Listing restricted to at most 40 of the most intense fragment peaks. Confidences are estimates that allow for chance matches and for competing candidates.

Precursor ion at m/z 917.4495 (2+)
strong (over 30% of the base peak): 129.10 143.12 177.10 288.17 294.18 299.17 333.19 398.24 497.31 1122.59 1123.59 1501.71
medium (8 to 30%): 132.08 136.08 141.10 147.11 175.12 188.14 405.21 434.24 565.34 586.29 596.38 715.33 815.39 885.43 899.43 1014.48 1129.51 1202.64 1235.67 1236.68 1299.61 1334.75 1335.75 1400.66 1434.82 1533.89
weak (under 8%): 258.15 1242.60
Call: [Carbamidomethyl]-FKTTGLDEGLEYEFK
Match probability: 0.70
Observed mass: 1832.884 Da
Peak assignments:
129.10: y1-H2O
136.08: immonium Y
147.11: y1
177.10: a1
294.18: y2
333.19: b2
405.21: y3-H2O
434.24: b3
586.29: y4
715.33: y5
885.43: y7
1014.48: y8
1129.51: y9
1242.60: y10
1299.61: y11
1400.66: y12
1501.71: y13

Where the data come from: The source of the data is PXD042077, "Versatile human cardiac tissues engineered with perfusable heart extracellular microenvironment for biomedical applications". The sample material stems from Sus scrofa domesticus. Sample details: material: decellularized heart extracellular matrix hydrogel. For digestion, trypsin was used. These are HCD spectra acquired on Q Exactive HF.